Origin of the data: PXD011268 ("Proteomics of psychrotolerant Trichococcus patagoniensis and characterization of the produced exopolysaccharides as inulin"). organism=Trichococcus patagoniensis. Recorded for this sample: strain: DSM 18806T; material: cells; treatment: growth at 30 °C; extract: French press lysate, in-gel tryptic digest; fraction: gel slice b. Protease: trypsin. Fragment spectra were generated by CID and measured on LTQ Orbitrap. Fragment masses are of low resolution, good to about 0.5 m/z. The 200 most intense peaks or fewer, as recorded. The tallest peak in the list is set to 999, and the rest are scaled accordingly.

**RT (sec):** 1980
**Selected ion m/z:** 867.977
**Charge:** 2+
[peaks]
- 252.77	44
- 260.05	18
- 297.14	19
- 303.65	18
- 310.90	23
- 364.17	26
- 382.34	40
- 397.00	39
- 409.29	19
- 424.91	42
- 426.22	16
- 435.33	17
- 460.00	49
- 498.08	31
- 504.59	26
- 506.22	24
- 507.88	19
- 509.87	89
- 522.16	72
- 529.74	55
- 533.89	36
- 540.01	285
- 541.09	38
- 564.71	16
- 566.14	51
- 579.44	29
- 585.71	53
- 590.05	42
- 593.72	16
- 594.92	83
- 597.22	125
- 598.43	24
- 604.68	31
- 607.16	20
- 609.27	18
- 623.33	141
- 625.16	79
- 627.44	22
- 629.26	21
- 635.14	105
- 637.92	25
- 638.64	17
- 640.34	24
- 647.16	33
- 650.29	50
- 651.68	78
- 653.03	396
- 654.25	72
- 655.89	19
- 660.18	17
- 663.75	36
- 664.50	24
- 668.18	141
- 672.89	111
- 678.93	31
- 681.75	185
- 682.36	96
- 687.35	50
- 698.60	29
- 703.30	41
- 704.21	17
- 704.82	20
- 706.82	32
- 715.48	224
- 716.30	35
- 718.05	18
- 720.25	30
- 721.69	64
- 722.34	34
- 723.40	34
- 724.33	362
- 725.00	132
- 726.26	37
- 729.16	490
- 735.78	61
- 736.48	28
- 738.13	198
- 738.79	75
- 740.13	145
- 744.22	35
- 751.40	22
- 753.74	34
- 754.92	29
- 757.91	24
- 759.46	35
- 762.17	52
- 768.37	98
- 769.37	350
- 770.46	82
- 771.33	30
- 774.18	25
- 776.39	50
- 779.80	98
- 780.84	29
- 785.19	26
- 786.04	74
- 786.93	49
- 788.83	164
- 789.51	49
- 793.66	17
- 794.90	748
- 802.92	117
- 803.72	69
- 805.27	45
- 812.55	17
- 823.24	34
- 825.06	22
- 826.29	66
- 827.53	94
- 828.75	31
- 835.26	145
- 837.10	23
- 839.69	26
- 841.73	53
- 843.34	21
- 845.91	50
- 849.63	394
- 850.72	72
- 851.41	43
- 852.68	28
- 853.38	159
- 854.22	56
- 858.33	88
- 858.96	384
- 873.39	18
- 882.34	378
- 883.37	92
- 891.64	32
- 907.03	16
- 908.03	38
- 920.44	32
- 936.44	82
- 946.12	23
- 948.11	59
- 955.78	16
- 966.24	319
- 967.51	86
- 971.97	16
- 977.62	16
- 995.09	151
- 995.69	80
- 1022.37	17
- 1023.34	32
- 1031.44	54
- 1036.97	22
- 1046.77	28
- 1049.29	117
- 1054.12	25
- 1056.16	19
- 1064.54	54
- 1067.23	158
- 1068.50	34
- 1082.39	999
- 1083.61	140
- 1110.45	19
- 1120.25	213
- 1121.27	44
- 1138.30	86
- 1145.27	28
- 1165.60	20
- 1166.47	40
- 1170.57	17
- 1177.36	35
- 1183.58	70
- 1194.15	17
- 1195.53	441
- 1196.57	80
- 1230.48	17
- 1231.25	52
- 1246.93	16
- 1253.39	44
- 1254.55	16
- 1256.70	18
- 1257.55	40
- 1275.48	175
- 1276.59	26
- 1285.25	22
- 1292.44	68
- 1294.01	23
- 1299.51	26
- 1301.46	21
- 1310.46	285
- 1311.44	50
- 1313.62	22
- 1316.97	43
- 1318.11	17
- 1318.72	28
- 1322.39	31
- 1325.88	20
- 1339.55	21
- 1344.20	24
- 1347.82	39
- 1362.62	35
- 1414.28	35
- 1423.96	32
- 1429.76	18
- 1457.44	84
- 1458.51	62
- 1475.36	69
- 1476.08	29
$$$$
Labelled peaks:
460.00 → y4
597.22 → y5 +H
668.18 → y6 +A
769.37 → y7 +T
882.34 → y8 +L
1082.39 → y10 +SI
1195.53 → y11 +I
1310.46 → y12 +D
724.33 → y13 2+ +H
788.83 → y14 2+ +E
424.91 → b4
540.01 → b5 +D
653.03 → b6 +I
740.13 → b7 +S
853.38 → b8 +I
966.24 → b9 +L
1067.23 → b10 +T
1138.30 → b11 +A
1275.48 → b12 +H
1362.62 → b13 +S
681.75 → b13 2+
794.90 → b15 2+ +II
635.14 → b6-H2O
835.26 → b8-H2O
1049.29 → b10-H2O
1120.25 → b11-H2O
1457.44 → b14-H2O
397.00 → a4
625.16 → a6
858.96 → precursor-H2O 2+
541.09 → b5 M+1
770.46 → y7 M+1
854.22 → b8 M+1
883.37 → y8 M+1
1121.27 → b11-H2O M+1
1196.57 → y11 M+1
1276.59 → b12 M+1
1311.44 → y12 M+1
1458.51 → b14-H2O M+1
Proposed sequence: SAEHDISILTAHSIIK (prob. 99%)
Cleavages seen: 13 of 15
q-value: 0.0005
From protein: D-alanine--D-alanine ligase (ddl, A0A2T5IF54)
Location: 11-26
Precursor neutral mass: 1733.939 Da
Order taken from the database: S1-A2